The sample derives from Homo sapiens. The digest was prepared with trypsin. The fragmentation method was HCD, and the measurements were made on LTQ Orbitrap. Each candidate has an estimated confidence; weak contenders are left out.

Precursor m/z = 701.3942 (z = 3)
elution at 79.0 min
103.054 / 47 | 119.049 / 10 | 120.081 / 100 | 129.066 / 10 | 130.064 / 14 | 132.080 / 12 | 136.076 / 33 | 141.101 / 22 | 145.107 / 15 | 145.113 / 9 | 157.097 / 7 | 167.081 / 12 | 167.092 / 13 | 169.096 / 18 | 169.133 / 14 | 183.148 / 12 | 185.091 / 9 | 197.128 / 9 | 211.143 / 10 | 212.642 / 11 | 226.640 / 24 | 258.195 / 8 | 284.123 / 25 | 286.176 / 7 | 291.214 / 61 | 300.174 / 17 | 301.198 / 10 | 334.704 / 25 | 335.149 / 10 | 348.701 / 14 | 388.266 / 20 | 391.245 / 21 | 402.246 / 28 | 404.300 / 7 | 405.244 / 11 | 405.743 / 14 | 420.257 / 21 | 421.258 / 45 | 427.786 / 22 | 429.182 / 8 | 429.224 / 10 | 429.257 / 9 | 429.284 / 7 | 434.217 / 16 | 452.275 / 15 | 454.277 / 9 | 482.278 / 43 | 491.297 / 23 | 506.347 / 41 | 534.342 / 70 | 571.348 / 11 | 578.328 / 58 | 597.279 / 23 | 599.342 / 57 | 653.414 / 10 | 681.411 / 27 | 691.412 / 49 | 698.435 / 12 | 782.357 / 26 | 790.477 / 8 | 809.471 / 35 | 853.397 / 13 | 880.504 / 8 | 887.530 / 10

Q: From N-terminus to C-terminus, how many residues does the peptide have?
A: 16 residues long.

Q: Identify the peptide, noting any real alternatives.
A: (itraq4)-IH(cam)FPLATYAPVISAEK(itraq4)
How sure: 90%

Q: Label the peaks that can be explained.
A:
ion	m/z
immonium F	120.081
immonium Y	136.076
AP-CO internal	141.101
AP internal	169.096
PV-CO internal	169.133
PL-CO internal	183.148
PV internal	197.128
PL internal	211.143
b2++	226.640
b1	258.195
LAT internal	286.176
y1	291.214
b3++	300.174
b4++	348.701
y2-H2O	402.246
b5++	405.244
y2	420.257
b2	452.275
b7-H2O++	482.278
y3	491.297
a3	571.348
y4	578.328
b3	599.342
y5	691.412
y6	790.477
b5	809.471
b6	880.504
y7	887.530

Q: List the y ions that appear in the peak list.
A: y1, y2, y3, y4, y5, y6 and y7.

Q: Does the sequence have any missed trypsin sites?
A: Missed cleavages: none.

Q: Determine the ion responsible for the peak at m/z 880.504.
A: For m/z 880.504, the assignment is b6: the first 6 residues (IHFPLA), charge 1+.